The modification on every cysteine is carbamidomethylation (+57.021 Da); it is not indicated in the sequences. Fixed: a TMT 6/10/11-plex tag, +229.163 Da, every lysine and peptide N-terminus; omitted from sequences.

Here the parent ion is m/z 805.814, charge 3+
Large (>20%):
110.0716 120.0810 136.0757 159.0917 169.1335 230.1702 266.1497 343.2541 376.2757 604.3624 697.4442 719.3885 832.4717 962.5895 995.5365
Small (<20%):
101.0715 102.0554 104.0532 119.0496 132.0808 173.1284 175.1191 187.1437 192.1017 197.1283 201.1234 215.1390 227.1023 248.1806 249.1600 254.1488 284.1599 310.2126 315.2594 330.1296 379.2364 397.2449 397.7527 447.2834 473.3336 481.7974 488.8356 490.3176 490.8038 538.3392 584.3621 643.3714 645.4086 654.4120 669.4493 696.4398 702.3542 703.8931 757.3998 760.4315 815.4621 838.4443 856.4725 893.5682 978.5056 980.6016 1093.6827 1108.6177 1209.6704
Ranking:
- LPSGLPVSLLTLYLDNNK [99%]
Modified residues: only the fixed ones
Cleavages seen: 14 of 17
Organism: Bos taurus
Observed mass: 2414.420 Da
Residues whose order the peaks leave open: P2-G4, P6-V7
Ions assigned:
| m/z | ion |
|---|---|
| 136.0757 | immonium Y |
| 230.1702 | intact tag |
| 266.1497 | PVS-H2O internal |
| 284.1599 | PVS internal |
| 310.2126 | LPV internal |
| 315.2594 | a(1) |
| 343.2541 | b(1) |
| 376.2757 | y(1) |
| 397.2449 | LPVS internal |
| 490.3176 | y(2) |
| 584.3621 | b(4) |
| 604.3624 | y(3) |
| 669.4493 | a(5) |
| 697.4442 | b(5) |
| 719.3885 | y(4) |
| 832.4717 | y(5) |
| 893.5682 | b(7) |
| 962.5895 | b(8)-H2O |
| 978.5056 | y(6)-NH3 |
| 980.6016 | b(8) |
| 995.5365 | y(6) |
| 1093.6827 | b(9) |
| 1108.6177 | y(7) |
| 1209.6704 | y(8) |

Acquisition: Source species: Bos taurus. For digestion, trypsin was used. The spectra were recorded on Q Exactive.